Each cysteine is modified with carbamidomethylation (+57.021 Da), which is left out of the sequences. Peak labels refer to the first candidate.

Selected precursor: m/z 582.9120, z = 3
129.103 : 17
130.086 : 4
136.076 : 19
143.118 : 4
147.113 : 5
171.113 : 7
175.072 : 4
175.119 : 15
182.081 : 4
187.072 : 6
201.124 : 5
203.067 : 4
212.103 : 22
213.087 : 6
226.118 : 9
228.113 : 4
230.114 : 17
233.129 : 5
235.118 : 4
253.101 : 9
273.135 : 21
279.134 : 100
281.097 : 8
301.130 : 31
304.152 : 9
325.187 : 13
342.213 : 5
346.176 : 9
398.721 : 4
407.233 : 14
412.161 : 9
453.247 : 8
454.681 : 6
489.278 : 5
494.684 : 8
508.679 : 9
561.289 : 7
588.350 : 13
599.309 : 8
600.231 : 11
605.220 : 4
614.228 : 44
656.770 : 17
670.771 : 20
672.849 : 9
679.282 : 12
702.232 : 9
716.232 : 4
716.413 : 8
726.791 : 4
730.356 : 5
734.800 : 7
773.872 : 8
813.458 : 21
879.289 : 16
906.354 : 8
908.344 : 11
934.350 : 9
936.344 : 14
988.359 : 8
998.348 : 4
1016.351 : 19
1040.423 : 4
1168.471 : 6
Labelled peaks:
* 182.08 = y1
* 279.13 = y2
* 301.13 = b2
* 879.29 = b7
* 1016.35 = b8
* 508.68 = b8 2+
* 614.23 = b10 2+
* 670.77 = b11 2+
* 734.80 = b12 2+
* 412.16 = b3-H2O
* 998.35 = b8-H2O
* 605.22 = b10-H2O 2+
* 273.14 = a2
* 988.36 = a8
* 175.07 = internal-SS
* 203.07 = internal-SD
* 212.10 = internal-PN
* 226.12 = internal-QP
* 235.12 = internal-HP
* 325.19 = internal-PNL
* 453.25 = internal-PNLQ
* 136.08 = imm(Y)
Potential peptides:
#1 HYECSSDHPNLQPY 99%
Modified residues: only the fixed ones; Elemental formula: C75H103N21O26S; Matched intensity: 51%; Protein match: Gamma-crystallin D (CRYGD, P07320); Residues: 16-29; Species: Homo sapiens; Neutral mass: 1745.714 Da; Cleavage: one end was not made by the enzyme

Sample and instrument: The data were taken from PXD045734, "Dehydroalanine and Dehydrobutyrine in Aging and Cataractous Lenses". The sample under study is from Homo sapiens. Recorded for this sample: material: lens fiber cells; extract: urea-insoluble fraction. Peptides were produced with trypsin as the protease. For these measurements the instrument was Q Exactive and fragmentation was done by HCD.